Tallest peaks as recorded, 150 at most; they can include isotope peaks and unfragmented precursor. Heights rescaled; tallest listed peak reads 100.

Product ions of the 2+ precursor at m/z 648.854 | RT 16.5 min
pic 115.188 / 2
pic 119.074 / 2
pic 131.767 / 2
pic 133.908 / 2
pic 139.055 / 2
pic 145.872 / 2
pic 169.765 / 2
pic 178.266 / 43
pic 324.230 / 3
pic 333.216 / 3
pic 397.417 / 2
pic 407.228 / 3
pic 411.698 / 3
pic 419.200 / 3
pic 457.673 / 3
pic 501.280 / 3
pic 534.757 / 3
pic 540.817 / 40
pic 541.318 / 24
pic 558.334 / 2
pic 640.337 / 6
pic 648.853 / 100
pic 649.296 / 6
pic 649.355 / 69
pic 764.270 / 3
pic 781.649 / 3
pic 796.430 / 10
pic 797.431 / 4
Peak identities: 796.43 is y8 | 540.82 is y10 2+ | 501.28 is b4 | 640.34 is parent-NH3 2+ | 648.85 is parent 2+ | 541.32 is y10 2+ isotope | 649.36 is parent 2+ isotope | 797.43 is y8 isotope
First choice: TDKRPPVSPSGR (possible)

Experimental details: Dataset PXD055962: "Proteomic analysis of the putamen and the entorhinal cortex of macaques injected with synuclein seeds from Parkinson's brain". Baboons were injected in the striatum with small or large alpha-synuclein proteopathic seeds purified from Parkinson's disease brains to study prion-like spreading in primates. Proteomics of the putamen (local) and entorhinal cortex (distant) was performed to assess temporal and spatial responses to seed injection. The sample: organism: Papio (baboon). Protease for the digest: trypsin. MS2 spectra: HCD, acquired on Orbitrap Fusion Lumos.